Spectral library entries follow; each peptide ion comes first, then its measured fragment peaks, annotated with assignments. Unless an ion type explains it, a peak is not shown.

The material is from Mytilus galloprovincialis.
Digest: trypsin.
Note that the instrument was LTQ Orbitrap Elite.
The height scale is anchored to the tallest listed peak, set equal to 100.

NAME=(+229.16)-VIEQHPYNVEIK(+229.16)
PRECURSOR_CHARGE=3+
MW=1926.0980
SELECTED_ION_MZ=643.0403
{101.071, 4} imm Q
{110.071, 81} imm H
{136.076, 9} imm Y
{230.170, 69} whole tag
{233.129, 38} internal PY-CO
{235.119, 6} internal HP
{261.123, 15} internal PY
{301.244, 18} a1
{329.239, 33} b1
{375.167, 24} internal PYN
{376.276, 45} y1
{442.323, 28} b2
{489.360, 35} y2
{543.371, 14} a3
{571.365, 82} b3
{600.395, 6} y3-H2O
{618.403, 30} y3
{671.430, 35} a4
{699.425, 100} b4
{717.472, 17} y4
{808.489, 17} a5
{831.515, 23} y5
{836.484, 32} b5
{994.577, 15} y6
{1091.629, 13} y7
//
Conf.: almost certain, 99%